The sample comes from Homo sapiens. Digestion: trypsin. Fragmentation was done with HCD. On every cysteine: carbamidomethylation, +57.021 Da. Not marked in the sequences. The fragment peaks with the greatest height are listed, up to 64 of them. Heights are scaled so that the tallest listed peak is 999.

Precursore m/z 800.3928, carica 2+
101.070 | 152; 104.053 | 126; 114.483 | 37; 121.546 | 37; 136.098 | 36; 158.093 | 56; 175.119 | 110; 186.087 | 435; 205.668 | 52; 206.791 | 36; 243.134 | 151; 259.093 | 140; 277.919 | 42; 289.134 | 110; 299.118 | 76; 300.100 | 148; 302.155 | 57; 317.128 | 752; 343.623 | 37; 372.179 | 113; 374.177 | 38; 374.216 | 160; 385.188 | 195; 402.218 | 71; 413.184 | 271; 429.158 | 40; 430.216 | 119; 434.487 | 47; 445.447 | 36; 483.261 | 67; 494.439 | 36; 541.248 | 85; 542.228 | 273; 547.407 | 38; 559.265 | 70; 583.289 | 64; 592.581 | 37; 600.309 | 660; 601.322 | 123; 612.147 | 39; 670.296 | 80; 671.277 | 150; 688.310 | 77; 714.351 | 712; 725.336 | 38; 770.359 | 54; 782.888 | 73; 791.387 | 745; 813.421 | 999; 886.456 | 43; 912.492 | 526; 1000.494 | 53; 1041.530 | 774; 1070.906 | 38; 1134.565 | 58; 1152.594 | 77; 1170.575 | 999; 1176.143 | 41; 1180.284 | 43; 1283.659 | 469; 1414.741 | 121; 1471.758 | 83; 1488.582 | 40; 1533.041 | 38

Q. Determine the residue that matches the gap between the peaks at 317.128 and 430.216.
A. The separation is 113.088, consistent with leucine or isoleucine (L/I) at residue mass 113.084.

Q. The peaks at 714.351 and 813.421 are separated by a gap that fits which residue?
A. Observed difference: 99.070. Matching residue: valine (V). Residue mass: 99.068.

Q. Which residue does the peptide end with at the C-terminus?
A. Arginine, symbol R.

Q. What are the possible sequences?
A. QGMLEEVVNPEAQR (99%)

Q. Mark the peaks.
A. 101.07 is a1, 104.05 is immonium M, 158.09 is a2, 175.12 is y1, 186.09 is b2, 243.13 is int(LE), 259.09 is int(EE), 289.13 is a3, 299.12 is b3-H2O, 300.10 is b3-NH3, 302.16 is int(GML), 317.13 is b3, 372.18 is int(LEE), 374.18 is int(MLE), 374.22 is y3, 402.22 is a4, 413.18 is b4-NH3, 430.22 is b4, 541.25 is b5-H2O, 542.23 is b5-NH3, 559.27 is b5, 583.29 is y5-NH3, 600.31 is y5, 670.30 is b6-H2O, 671.28 is b6-NH3, 714.35 is y6, 791.39 is precursor-H2O²⁺, 813.42 is y7, 912.49 is y8, 1000.49 is b9, 1041.53 is y9, 1170.58 is y10, 1283.66 is y11

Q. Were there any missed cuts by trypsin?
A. Count: 0.

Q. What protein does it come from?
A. Cholesterol side-chain cleavage enzyme, mitochondrial (CYP11A1, P05108), residues 219 to 232.

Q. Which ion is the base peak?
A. mz=1170.575; ion=y10; description=the last 10 residues (EEVVNPEAQR), charge 1+